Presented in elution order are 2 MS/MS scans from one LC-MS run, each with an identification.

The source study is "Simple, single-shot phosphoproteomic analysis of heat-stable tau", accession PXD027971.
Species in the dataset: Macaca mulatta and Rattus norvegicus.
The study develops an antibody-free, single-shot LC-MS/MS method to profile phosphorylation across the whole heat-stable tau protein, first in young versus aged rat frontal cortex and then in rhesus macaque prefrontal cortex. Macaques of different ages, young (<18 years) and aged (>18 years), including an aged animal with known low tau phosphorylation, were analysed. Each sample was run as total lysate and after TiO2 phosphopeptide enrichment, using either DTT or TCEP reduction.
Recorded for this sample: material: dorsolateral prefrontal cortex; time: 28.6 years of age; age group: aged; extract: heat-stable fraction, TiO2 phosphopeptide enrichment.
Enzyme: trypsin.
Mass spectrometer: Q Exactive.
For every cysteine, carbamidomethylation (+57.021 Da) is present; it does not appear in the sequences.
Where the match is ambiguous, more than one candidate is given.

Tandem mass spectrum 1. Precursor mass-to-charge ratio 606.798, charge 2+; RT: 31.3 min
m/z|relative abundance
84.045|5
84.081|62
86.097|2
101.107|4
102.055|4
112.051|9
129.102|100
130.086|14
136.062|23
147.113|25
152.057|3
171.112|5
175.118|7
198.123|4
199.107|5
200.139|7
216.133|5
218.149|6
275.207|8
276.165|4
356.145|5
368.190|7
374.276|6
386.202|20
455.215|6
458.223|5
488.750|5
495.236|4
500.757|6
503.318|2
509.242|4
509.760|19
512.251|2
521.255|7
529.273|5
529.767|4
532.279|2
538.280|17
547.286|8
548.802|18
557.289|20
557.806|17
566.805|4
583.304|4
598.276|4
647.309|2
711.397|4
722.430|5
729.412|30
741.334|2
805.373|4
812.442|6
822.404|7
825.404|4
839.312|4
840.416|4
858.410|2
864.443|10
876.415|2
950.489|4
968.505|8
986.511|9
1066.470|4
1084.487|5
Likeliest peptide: KSST(ph)PEEVKK - 0.95
Intensity explained: 60%
Backbone bonds with an ion: 7 of 9
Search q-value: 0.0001
Neutral mass: 1211.581 Da
Annotated peaks:
E-H2O immonium	84.045
K-NH3 immonium	84.081
a1	101.107
E immonium	102.055
y1-H2O	129.102
y1-NH3	130.086
y1	147.113
b2-H2O	198.123
b2-NH3	199.107
b2	216.133
y2	275.207
internal-PEE	356.145
y3	374.276
b4-H3PO4	386.202
internal-PEEV	455.215
y4	503.318
precursor-H3PO4++	557.806
internal-PEEVK	583.304
y6-H2O	711.397
y6	729.412
b7-H3PO4	741.334
y7-H3PO4	812.442
b7	839.312
b8-H3PO4	840.416
b9-H3PO4	968.505
y9-H3PO4	986.511
b9	1066.470
y9	1084.487

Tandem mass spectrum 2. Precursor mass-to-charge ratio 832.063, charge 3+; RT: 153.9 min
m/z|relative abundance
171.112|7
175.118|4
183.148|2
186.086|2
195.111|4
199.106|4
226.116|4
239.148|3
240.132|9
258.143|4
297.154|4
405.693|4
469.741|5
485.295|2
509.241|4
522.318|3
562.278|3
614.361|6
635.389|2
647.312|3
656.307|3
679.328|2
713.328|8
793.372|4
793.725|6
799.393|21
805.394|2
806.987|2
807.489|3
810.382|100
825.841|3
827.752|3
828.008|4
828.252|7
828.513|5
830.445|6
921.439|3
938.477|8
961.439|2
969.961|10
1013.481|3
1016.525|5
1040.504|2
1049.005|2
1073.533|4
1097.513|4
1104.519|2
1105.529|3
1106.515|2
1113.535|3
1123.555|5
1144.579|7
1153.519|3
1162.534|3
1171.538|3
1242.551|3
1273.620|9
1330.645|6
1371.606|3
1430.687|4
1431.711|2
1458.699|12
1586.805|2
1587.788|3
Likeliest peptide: GLSLSRFS(ph)WGAEGQKPGFGYGGR - 0.95
Intensity explained: 76%
Backbone bonds with an ion: 12 of 22
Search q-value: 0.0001
Neutral mass: 2493.167 Da
Annotated peaks:
b2	171.112
y1	175.118
internal-GQ	186.086
b3-H2O	240.132
b3	258.143
y8++	405.693
y9++	469.741
y5	509.241
y11++	562.278
b6	614.361
y6	656.307
y7	713.328
y8-NH3	793.372
precursor-H3PO4+++	799.393
y8	810.382
b8-H3PO4	830.445
y9-NH3	921.439
y9	938.477
y18-H3PO4++	969.961
y19-H3PO4++	1013.481
b9-H3PO4	1016.525
b10-H3PO4	1073.533
y11-NH3	1106.515
y21-H3PO4++	1113.535
y11	1123.555
b11-H3PO4	1144.579
b10-H2O	1153.519
y21++	1162.534
b10	1171.538
b11	1242.551
b12-H3PO4	1273.620
b13-H3PO4	1330.645
b12	1371.606
b14-H3PO4	1458.699
b15-H3PO4	1586.805